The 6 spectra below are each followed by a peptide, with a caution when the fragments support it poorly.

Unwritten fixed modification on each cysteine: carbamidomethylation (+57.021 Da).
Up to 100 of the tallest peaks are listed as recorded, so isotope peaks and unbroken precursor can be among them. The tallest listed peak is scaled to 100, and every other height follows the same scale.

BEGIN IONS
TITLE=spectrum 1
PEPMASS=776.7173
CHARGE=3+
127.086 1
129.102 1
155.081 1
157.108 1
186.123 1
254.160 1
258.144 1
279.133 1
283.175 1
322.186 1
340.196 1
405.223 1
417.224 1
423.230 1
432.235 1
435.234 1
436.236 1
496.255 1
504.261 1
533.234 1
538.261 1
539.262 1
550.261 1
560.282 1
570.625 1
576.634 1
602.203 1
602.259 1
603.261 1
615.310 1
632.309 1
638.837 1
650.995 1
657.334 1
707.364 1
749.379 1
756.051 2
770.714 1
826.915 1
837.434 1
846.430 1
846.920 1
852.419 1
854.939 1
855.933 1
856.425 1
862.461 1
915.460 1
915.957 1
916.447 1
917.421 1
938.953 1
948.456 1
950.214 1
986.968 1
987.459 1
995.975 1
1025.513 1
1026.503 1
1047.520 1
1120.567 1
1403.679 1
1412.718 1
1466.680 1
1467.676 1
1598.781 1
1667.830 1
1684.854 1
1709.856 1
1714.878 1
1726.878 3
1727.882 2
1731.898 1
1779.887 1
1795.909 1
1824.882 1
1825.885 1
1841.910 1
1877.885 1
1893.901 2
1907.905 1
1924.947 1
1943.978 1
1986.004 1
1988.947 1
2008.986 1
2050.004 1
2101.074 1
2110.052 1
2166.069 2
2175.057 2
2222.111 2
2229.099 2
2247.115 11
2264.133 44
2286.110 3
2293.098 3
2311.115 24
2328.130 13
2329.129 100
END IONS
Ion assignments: [(279.133, "y2+"), (435.234, "y3+"), (550.261, "y4+"), (862.461, "y6+"), (496.255, "y7++"), (560.282, "y8++"), (1412.718, "y10+"), (1598.781, "y12+"), (1726.878, "y13+"), (1841.910, "y14+"), (1988.947, "y15+"), (155.081, "b2+"), (340.196, "b4+"), (602.259, "b6+"), (1466.680, "b13+"), (1893.901, "b16+"), (2050.004, "b17+"), (1025.513, "b17++"), (417.224, "y3-H2O+"), (533.234, "y4-NH3+"), (423.230, "y6-NH3++"), (1709.856, "y13-NH3+"), (854.939, "y13-H2O++"), (1824.882, "y14-NH3+"), (1924.947, "y15-CH4SO+"), (2110.052, "y17-CH4SO+"), (322.186, "b4-H2O+"), (538.261, "b6-CH4SO+"), (852.419, "b9-CH4SO+"), (1714.878, "b15-CH4SO+"), (938.953, "b16-NH3++"), (1986.004, "b17-CH4SO+"), (127.086, "a2+"), (770.714, "parent-H2O+++"), (2328.130, "parent+"), (436.236, "y3+ M+1"), (539.262, "b6-CH4SO+ M+1"), (603.261, "b6+ M+1"), (1727.882, "y13+ M+1"), (1825.885, "y14-NH3+ M+1")]
Best candidate: GPGKM[Oxidation]DKGEHRQERRDRPY [low]
Neutral mass: 2327.130 Da

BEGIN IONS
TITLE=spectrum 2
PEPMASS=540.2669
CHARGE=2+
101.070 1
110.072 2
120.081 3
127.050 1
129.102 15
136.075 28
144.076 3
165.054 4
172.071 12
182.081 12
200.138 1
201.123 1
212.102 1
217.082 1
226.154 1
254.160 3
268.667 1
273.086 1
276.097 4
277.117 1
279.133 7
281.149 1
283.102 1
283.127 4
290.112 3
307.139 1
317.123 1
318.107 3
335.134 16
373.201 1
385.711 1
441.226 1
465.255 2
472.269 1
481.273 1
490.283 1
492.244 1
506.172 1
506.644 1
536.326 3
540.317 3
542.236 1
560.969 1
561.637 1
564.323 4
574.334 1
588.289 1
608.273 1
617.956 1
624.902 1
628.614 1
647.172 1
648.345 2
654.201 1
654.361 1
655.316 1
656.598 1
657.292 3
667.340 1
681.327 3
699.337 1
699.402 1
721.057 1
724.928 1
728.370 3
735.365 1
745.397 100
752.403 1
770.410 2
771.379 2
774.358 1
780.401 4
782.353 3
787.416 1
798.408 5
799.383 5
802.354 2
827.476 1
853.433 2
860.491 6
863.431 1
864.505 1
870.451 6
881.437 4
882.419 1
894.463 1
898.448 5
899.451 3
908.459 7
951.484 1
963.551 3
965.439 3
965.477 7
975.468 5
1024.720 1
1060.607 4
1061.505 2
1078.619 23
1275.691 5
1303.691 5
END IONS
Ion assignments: [(182.081, "y1+"), (281.149, "y2+"), (492.244, "y4+"), (648.345, "y5+"), (745.397, "y6+"), (373.201, "y6++"), (908.459, "y7+"), (965.477, "y8+"), (172.071, "b2+"), (335.134, "b3+"), (588.289, "b5+"), (799.383, "b7+"), (898.448, "b8+"), (728.370, "y6-NH3+"), (317.123, "b3-H2O+"), (318.107, "b3-NH3+"), (782.353, "b7-NH3+"), (144.076, "a2+"), (307.139, "a3+"), (870.451, "a8+"), (212.102, "internal-PN"), (254.160, "internal-PR"), (465.255, "internal-PRPN"), (564.323, "internal-PRPNV"), (136.075, "imm. Y"), (899.451, "b8+ M+1")]
Best candidate: NGYPRPNVY [very high]
Calculated monoisotopic mass: 1078.5196 Da
Neutral mass: 1078.519 Da
Residues whose order the peaks leave open: P6-N7

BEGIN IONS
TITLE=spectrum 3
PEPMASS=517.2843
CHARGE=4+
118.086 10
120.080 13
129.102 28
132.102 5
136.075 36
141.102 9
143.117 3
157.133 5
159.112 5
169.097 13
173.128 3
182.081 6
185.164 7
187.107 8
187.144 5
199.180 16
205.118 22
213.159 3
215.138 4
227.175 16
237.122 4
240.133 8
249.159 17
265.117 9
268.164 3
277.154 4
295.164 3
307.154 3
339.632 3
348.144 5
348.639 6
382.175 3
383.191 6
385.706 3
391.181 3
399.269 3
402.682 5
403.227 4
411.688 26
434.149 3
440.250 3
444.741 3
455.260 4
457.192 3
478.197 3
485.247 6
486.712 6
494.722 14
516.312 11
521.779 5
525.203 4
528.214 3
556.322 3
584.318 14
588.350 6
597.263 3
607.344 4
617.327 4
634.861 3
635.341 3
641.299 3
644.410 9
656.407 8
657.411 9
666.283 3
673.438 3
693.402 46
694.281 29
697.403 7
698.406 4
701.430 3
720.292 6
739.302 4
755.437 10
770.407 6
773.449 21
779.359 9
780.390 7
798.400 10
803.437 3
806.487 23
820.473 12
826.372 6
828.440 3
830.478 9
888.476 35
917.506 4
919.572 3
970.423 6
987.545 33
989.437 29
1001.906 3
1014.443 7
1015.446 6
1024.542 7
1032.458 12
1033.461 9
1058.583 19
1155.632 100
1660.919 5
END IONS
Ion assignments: [(132.102, "y1+"), (403.227, "y3+"), (644.410, "y5+"), (773.449, "y6+"), (888.476, "y7+"), (444.741, "y7++"), (987.545, "y8+"), (1058.583, "y9+"), (1155.632, "y10+"), (634.861, "y11++"), (1660.919, "y14+"), (277.154, "b2+"), (635.341, "b5+"), (798.400, "b6+"), (755.437, "y6-H2O+"), (617.327, "b5-H2O+"), (780.390, "b6-H2O+"), (249.159, "a2+"), (607.344, "a5+"), (770.407, "a6+"), (268.164, "internal-PAV"), (383.191, "internal-PAVD"), (136.075, "imm. Y")]
Best candidate: LYEKTYLPAVDEKLRDL [very high]
Calculated monoisotopic mass: 2065.1096 Da
Neutral mass: 2065.108 Da
Residues whose order the peaks leave open: L1-Y2, K4-T5, K13-L14, R15-D16

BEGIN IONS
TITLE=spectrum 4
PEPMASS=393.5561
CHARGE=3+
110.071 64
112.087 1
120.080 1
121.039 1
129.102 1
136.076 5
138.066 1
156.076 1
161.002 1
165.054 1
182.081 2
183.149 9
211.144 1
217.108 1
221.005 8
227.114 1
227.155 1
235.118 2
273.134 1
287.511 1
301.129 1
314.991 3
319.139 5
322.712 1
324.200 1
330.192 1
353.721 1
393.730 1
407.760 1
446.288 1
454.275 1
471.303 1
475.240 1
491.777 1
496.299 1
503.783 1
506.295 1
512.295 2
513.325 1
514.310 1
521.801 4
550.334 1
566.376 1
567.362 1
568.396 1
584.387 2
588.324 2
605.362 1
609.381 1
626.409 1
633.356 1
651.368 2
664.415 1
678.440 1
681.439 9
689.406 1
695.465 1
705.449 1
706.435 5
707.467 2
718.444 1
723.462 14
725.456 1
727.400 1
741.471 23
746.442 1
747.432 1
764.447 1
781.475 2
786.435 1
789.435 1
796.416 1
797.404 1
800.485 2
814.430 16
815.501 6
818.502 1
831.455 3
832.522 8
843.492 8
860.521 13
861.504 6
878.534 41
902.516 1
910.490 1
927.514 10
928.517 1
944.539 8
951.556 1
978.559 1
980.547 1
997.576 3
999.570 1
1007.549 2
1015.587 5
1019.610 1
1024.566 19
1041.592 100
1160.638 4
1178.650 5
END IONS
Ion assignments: [(182.081, "y1+"), (319.139, "y2+"), (475.240, "y3+"), (588.324, "y4+"), (831.455, "y6+"), (944.539, "y7+"), (1041.592, "y8+"), (235.118, "b2+"), (860.521, "b7+"), (997.576, "b8+"), (301.129, "y2-H2O+"), (727.400, "y5-NH3+"), (814.430, "y6-NH3+"), (927.514, "y7-NH3+"), (1024.566, "y8-NH3+"), (512.295, "y8-H2O++"), (217.108, "b2-H2O+"), (330.192, "b3-H2O+"), (843.492, "b7-NH3+"), (980.547, "b8-NH3+"), (832.522, "a7+"), (1178.650, "parent+"), (183.149, "internal-PI-CO"), (211.144, "internal-PI"), (454.275, "internal-PISR"), (513.325, "internal-SRLR"), (567.362, "internal-PISRL"), (723.462, "internal-PISRLR"), (110.071, "imm. H"), (112.087, "imm. R-NH3"), (136.076, "imm. Y"), (928.517, "y7-NH3+ M+1")]
Best candidate: HPISRLRHY [very high]
Calculated monoisotopic mass: 1177.6469 Da
Neutral mass: 1177.646 Da
Residues whose order the peaks leave open: S4-R5

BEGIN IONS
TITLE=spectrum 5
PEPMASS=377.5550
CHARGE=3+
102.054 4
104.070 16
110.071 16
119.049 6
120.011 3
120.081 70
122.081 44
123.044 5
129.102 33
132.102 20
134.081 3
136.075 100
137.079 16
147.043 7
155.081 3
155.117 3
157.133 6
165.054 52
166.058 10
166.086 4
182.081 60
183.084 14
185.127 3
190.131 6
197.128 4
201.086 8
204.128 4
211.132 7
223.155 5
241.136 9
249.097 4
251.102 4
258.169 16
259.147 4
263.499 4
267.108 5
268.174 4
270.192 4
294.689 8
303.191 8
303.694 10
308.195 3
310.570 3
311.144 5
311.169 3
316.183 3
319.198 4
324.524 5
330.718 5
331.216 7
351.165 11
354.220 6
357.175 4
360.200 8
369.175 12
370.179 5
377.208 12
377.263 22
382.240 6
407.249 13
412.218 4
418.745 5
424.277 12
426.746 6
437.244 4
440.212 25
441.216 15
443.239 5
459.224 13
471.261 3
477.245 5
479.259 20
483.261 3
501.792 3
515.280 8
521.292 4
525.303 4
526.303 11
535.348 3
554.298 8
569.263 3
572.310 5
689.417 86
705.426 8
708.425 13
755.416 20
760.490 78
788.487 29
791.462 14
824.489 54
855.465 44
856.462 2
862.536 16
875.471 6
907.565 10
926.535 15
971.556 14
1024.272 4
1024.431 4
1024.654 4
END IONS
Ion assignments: [(132.102, "y1+"), (270.192, "b2+"), (407.249, "b3+"), (204.128, "b3++"), (535.348, "b4+"), (268.174, "b4++"), (303.694, "b5++"), (426.746, "b7++"), (479.259, "y8-NH3++"), (294.689, "b5-H2O++"), (689.417, "b6-CH4SO+"), (788.487, "b7-CH4SO+"), (110.071, "imm. H"), (120.081, "imm. F")]
Best candidate: RLHKAM[Oxidation]VFL [high]
Calculated monoisotopic mass: 1129.6430 Da
Neutral mass: 1129.643 Da
Residues whose order the peaks leave open: R1-L2, M6-V7

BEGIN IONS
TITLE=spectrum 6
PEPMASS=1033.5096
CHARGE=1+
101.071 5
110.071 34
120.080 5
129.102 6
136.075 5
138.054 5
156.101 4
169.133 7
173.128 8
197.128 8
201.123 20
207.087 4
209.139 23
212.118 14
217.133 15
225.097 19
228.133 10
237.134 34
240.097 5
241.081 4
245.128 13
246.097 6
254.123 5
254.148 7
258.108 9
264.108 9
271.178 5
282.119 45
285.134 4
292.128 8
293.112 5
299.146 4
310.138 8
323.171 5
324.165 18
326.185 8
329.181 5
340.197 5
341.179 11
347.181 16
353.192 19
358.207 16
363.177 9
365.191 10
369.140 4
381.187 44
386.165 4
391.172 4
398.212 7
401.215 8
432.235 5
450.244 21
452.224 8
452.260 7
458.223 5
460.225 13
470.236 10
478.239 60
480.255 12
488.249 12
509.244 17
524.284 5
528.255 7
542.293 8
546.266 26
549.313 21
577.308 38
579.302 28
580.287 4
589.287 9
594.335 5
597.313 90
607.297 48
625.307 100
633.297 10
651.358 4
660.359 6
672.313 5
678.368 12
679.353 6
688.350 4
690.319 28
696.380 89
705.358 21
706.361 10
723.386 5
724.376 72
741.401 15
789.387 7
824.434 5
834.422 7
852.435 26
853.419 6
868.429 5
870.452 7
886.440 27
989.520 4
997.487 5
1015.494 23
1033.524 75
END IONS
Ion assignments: [(310.138, "y2+"), (546.266, "y4+"), (633.297, "y5+"), (690.319, "y6+"), (789.387, "y7+"), (886.440, "y8+"), (245.128, "b2+"), (401.215, "b4+"), (488.249, "b5+"), (625.307, "b6+"), (724.376, "b7+"), (852.435, "b8+"), (292.128, "y2-H2O+"), (528.255, "y4-H2O+"), (672.313, "y6-H2O+"), (868.429, "y8-H2O+"), (470.236, "b5-H2O+"), (607.297, "b6-H2O+"), (834.422, "b8-H2O+"), (217.133, "a2+"), (597.313, "a6+"), (696.380, "a7+"), (824.434, "a8+"), (1015.494, "parent-H2O+"), (254.148, "internal-PVG"), (264.108, "internal-GSH-H2O"), (282.119, "internal-GSH"), (324.165, "internal-SHV"), (341.179, "internal-PVGS"), (365.191, "internal-HVQ"), (381.187, "internal-VGSH"), (452.224, "internal-SHVQ"), (478.239, "internal-PVGSH"), (577.308, "internal-PVGSHV"), (101.071, "imm. Q"), (110.071, "imm. H"), (120.080, "imm. F"), (136.075, "imm. Y")]
Best candidate: FPVGSHVQY [very high]
Calculated monoisotopic mass: 1032.5029 Da
Neutral mass: 1032.502 Da
Residues whose order the peaks leave open: none

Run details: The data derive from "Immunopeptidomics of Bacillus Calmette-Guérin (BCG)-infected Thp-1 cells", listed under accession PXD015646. Undigested sample; no protease applied. Tandem mass spectra were obtained on Orbitrap Fusion Lumos.